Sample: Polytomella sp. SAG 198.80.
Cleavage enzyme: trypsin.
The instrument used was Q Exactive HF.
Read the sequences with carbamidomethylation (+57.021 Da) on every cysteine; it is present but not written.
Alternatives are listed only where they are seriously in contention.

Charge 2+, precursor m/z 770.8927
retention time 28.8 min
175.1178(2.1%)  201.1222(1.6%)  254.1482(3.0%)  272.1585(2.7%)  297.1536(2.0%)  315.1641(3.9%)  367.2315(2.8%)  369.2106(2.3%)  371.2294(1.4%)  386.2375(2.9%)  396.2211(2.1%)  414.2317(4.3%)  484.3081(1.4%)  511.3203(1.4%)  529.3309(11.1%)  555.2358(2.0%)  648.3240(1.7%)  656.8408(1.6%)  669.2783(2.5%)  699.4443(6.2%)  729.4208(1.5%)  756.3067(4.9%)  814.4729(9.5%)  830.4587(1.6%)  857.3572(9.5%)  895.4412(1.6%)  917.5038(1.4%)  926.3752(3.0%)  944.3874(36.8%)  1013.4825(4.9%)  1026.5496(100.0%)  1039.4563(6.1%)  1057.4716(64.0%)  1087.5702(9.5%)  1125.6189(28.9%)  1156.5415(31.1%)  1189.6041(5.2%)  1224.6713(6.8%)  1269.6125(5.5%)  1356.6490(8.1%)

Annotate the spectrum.
- y1 +R, 175.12
- y5, 669.28
- y6 +S, 756.31
- y7 +T, 857.36
- y8 +S, 944.39
- y9 +I, 1057.47
- y10 +V, 1156.54
- y11 +L, 1269.61
- y12 +S, 1356.65
- b3 +LAS, 272.16
- b5 +LV, 484.31
- y8-H2O, 926.38
- y9-H2O, 1039.46
- b3-H2O, 254.15
- b4-H2O, 367.23
- SL internal, 201.12

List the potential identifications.
LASLVISTSSYEDR
Reliability: 0.99

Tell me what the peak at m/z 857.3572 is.
m/z 857.3572 is assigned as y7, that is, the last 7 residues (TSSYEDR), charge 1+.

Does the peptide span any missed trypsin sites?
Missed cleavages: none.